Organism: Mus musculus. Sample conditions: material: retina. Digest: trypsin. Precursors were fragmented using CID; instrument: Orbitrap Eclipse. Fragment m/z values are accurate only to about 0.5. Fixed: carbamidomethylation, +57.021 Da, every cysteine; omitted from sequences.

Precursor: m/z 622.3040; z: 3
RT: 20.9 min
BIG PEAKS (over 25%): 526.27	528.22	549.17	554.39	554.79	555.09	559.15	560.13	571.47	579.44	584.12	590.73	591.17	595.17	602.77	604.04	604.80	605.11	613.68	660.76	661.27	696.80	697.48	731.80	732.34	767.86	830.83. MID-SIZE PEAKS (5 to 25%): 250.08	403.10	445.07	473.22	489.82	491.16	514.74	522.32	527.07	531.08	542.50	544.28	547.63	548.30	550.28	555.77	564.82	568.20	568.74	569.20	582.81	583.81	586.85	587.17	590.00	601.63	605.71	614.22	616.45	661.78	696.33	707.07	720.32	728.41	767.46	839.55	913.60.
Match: QASCGPGAFTRAAVAADSK (0.75)
Labelled peaks:
- y5, 491.16
- y7, 661.27
- y8, 732.34
- y9^2, 445.07
- y11^2, 568.74
- y12^2, 604.04
- b12^2, 602.77
- y5-H2O, 473.22
- parent-H2O^3, 616.45